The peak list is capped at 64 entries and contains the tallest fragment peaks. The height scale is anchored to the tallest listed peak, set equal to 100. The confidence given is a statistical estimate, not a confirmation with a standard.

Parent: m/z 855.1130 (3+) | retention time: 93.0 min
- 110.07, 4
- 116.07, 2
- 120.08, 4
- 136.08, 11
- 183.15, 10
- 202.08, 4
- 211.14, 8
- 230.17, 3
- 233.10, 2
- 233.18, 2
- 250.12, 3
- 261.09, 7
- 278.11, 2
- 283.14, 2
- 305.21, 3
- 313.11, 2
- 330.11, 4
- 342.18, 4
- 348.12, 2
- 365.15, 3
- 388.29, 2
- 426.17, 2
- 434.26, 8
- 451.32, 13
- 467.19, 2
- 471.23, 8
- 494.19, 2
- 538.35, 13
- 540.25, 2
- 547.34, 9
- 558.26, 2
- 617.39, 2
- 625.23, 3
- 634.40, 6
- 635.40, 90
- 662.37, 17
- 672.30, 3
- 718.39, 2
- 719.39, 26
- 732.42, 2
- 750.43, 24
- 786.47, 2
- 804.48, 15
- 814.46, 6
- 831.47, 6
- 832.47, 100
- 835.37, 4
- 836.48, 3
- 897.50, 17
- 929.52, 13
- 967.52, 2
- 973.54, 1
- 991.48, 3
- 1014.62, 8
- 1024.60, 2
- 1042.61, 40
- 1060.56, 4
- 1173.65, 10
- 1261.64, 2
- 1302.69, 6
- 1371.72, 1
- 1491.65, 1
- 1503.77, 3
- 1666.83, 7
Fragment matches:
120.08,F immonium
136.08,Y immonium
183.15,int. LP-CO
202.08,int. SN
211.14,int. LP
233.10,int. ME-CO
250.12,int. NY-CO
261.09,int. ME
278.11,int. NY
305.21,tag ion
330.11,int. MES-H2O
342.18,int. PIM
348.12,int. MES
365.15,int. SNY
426.17,int. YFD
434.26,b(1)
451.32,y(1)
471.23,int. PIME
494.19,int. ESNY
538.35,y(2)
547.34,b(2)
558.26,int. PIMES
617.39,y(3)-H2O
635.40,y(3)
662.37,b(3)
672.30,int. PIMESN
719.39,b(4)
732.42,y(4)-H2O
750.43,y(4)
804.48,a(5)
814.46,b(5)-H2O
832.47,b(5)
897.50,y(5)
929.52,b(6)
1014.62,a(7)
1024.60,b(7)-H2O
1042.61,b(7)
1060.56,y(6)
1173.65,b(8)
1261.64,y(8)
1302.69,b(9)
1371.72,b(10)-H2O
1503.77,b(11)
1666.83,b(12)
Plausible peptides:
1) [+304.2071]-ELN[+0.9840]GLPIMESNYFDPSK[+304.2071], 0.99
PTMs: a TMTpro tag on the N-terminus, deamidation on N3 and a TMTpro tag on K17
Precursor error: -0.0 ppm
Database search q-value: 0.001
Protein match: NADH dehydrogenase [ubiquinone] 1 beta subcomplex subunit 11, mitochondrial (Ndufb11, A6JZT7)
Organism: Rattus norvegicus
Observed mass: 2562.317 Da

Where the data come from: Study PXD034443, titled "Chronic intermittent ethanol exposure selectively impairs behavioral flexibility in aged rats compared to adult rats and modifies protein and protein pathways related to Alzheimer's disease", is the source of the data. The sample was taken from Rattus norvegicus. Sample details: material: hippocampus; time: aged (70 weeks old at start); tmt mix: ethanol gavage and water gavage rats; fraction: 23. Digest: trypsin. Data acquired on Q Exactive HF.